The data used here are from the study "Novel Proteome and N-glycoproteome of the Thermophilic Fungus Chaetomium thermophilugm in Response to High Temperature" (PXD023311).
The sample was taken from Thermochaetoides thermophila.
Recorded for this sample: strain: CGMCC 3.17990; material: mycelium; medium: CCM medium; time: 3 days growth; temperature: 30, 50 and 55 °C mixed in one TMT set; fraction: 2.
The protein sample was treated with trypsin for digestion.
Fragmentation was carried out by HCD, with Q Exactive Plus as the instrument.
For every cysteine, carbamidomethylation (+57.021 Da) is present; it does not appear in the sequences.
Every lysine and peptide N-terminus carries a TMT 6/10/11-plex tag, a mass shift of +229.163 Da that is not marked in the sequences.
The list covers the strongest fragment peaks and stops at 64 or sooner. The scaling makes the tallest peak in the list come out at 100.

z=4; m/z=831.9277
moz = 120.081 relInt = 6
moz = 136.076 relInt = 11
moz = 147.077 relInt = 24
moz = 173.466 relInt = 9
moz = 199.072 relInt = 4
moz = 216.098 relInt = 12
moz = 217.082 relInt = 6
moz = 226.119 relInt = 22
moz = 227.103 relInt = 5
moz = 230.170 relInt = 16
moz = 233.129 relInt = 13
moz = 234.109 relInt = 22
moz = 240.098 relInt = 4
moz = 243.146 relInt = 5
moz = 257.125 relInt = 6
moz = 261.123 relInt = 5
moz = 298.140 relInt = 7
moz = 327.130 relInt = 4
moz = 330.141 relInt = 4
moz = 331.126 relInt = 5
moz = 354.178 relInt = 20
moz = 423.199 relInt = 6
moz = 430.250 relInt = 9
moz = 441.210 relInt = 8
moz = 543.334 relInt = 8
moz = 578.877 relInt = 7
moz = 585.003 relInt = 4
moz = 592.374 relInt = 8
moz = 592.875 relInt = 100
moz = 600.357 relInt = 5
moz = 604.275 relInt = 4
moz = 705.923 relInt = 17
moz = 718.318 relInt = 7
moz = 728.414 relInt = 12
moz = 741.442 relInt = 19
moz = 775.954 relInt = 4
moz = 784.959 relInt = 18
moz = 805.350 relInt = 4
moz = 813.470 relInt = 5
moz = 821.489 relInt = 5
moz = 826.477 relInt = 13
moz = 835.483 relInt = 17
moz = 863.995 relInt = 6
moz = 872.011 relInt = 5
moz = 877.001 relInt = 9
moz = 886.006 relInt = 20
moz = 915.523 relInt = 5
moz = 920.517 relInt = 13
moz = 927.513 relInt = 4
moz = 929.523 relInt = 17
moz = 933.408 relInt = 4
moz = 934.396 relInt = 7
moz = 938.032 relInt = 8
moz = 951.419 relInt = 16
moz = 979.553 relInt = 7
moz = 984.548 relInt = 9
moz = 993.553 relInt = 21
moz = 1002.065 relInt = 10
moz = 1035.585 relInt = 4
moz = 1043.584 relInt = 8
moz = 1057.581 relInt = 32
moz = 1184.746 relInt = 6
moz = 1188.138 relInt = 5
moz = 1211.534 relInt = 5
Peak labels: 592.875: b7(2+) | 1057.581: b16(2+) | 147.077: y1 | 234.109: y2 | 226.119: internal QP | 993.553: b15(2+) | 354.178: internal QQP | 886.006: b13(2+) | 741.442: b10(2+) | 784.959: b11(2+) | 705.923: b9(2+) | 835.483: b12(2+) | 929.523: b14(2+) | 951.419: y8 | 230.170: whole tag | 233.129: internal PY-CO | 920.517: b14-H2O(2+) | 826.477: b12-H2O(2+) | 728.414: b5 | 216.098: y2-H2O | 136.076: Y immonium | 877.001: b13-H2O(2+) | 430.250: b2 | 984.548: b15-H2O(2+) | 543.334: b3 | 441.210: internal SQQP | 718.318: internal PQQSYN | 934.396: y8-NH3 | 298.140: internal PEA | 257.125: internal QQ | 1184.746: b7 | 217.082: y2-NH3 | 331.126: y3-NH3 | 1211.534: y10 | 600.357: b4 | 261.123: internal PY | 227.103: internal PE | 330.141: y3-H2O | 604.275: internal PQQSY | 933.408: y8-H2O | 775.954: b11-H2O(2+)
Shortlist:
#1 AELGQVKPEASTTSQQPYPQQSYNSQ [secure]
Modifications: only the fixed ones
Elemental formula: C138[13C]8H228N36[15N]2O50
Theoretical neutral mass: 3323.6676 Da
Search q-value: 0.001
Neutral mass: 3323.682 Da
Order taken from the database: A1-E2, V6-K7, P8-E9, P17-Y18, P19-N24